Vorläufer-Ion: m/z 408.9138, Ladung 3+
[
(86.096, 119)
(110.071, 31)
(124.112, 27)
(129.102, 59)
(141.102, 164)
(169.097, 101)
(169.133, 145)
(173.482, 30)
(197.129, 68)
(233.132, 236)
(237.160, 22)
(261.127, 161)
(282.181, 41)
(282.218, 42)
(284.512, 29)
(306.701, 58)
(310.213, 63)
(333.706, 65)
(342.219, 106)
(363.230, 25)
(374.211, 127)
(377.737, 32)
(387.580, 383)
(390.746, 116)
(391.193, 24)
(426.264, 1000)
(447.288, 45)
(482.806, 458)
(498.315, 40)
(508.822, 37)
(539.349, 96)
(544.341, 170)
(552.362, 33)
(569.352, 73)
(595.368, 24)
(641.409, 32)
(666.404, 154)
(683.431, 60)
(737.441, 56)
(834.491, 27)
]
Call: M[+15.9949]LLPAPALRRA
Confidence in the match: 99%
Not ruled out: nothing close
Calculated monoisotopic mass: 1223.7172 Da | Mass error: +1.9 ppm | Matched intensity: 80% | Backbone bonds with an ion: 5 of 10 | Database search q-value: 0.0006 | Protein's organism: Homo sapiens | Measured neutral mass: 1223.720 Da
Ions assigned: 86.096 = imm. L/I | 141.102 = int PA-CO | 169.097 = int PA | 197.129 = b2-CH4SO | 233.132 = a2 | 261.127 = b2 | 282.181 = int LPA | 284.512 = y8(3+) | 310.213 = b3-CH4SO | 333.706 = y6-NH3(2+) | 342.219 = y6(2+) | 374.211 = b3 | 377.737 = y7(2+) | 387.580 = precursor-CH4SO(3+) | 426.264 = y8(2+) | 482.806 = y9(2+) | 498.315 = y4-NH3 | 539.349 = y10(2+) | 569.352 = y5-NH3 | 666.404 = y6-NH3 | 683.431 = y6 | 737.441 = y7-NH3 | 834.491 = y8-NH3

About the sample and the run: This one is from Homo sapiens. Experimental condition: run type: fraction series; strain: SK-N-MC expressing HLA-A*02:01; material: cells; health: Ewing sarcoma; treatment: interferon gamma; dose: 100 IU/mL; time: 24 h; extract: HLA class I peptides (bb7.2 immunoprecipitation); fraction: 1. Digestion: none; peptides measured without protease treatment. The spectra come from Orbitrap Fusion, and fragmentation was by HCD.